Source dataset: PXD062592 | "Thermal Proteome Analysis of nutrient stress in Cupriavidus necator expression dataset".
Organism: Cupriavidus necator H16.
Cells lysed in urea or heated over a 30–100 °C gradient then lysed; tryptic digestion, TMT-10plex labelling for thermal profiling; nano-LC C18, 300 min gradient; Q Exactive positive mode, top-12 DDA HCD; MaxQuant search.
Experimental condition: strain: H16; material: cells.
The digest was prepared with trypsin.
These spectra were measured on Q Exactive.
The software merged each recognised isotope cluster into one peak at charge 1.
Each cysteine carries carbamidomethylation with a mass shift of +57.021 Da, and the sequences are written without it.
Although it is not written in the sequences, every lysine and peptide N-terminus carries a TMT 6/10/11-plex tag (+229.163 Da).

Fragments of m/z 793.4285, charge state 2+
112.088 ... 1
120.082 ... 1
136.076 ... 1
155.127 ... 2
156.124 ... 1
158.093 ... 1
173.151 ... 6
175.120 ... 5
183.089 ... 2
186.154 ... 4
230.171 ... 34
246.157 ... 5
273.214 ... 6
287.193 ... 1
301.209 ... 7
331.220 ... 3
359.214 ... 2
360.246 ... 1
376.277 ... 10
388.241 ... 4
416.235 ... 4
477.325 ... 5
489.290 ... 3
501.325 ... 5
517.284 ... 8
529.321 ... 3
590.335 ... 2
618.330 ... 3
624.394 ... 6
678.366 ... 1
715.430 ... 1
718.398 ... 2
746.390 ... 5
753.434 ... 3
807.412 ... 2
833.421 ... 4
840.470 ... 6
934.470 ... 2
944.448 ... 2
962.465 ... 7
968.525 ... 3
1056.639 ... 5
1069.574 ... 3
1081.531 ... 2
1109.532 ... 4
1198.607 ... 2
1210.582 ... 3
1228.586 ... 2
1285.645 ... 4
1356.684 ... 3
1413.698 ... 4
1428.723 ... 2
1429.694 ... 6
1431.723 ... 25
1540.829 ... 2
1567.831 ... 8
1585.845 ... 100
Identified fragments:
immonium F: 120.082
whole tag: 230.171
a1+: 273.214
b1+: 301.209
a2+: 360.246
y1+: 376.277
b2+: 388.241
y2+: 477.325
a3+: 489.290
b3+: 517.284
a4+: 590.335
b4+: 618.330
y3+: 624.394
a5+: 718.398
b5+: 746.390
y4+: 753.434
b6+: 833.421
y5+: 840.470
a7+: 934.470
b7-H2O+: 944.448
b7+: 962.465
y6+: 968.525
y7+: 1069.574
a8+: 1081.531
b8+: 1109.532
y8+: 1198.607
b9+: 1210.582
y9+: 1285.645
precursor+: 1585.845
Best match: ASETQSEFTK
Estimated probability: 99%
Modified residues: only the fixed ones; Precursor error: +1.5 ppm; Explained intensity: 69%; Bond coverage: 9 of 9; Organism: Cupriavidus necator; Termini: one end was not made by the enzyme